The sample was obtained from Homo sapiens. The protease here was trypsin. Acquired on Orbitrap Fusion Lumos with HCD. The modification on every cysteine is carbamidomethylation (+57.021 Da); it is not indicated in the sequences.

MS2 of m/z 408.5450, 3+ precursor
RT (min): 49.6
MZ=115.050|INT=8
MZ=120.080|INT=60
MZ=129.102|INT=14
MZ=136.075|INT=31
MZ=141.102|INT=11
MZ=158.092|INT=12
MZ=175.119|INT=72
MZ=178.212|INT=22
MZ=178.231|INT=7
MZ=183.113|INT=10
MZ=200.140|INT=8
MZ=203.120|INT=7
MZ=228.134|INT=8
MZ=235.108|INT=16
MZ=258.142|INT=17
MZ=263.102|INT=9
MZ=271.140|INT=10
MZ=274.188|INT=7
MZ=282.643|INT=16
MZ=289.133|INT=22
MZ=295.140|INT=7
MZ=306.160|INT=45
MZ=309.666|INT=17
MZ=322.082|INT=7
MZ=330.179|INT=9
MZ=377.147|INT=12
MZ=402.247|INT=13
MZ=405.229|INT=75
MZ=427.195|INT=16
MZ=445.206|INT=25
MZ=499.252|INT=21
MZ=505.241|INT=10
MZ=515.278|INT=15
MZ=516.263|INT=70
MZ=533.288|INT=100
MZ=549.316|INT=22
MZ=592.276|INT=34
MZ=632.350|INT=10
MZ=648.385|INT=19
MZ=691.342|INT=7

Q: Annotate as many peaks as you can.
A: y(1) at 175.12, y(2) at 306.16, y(3) at 405.23, y(3)++ at 203.12, y(4) at 533.29, y(5) at 632.35, b(2) at 330.18, b(3) at 445.21, b(4) at 592.28, b(5) at 691.34, y(1)-NH3 at 158.09, y(2)-NH3 at 289.13, y(4)-H2O at 515.28, y(4)-NH3 at 516.26, b(3)-H2O at 427.20, int. VQ-CO at 200.14, int. VQ at 228.13, int. DF-CO at 235.11, int. DF at 263.10, int. K(+114.04)DF at 505.24, imm(F) at 120.08

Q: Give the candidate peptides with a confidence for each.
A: SK(+114.04)DFVQVMR
Reliability: near certain

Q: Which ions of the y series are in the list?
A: y1, y2, y3, y4 and y5.

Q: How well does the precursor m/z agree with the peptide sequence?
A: m/z (calc) = 408.5449; error = +0.3 ppm.

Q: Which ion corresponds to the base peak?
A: mz=533.288; ion=y(4); description=the last 4 residues (QVMR), charge 1+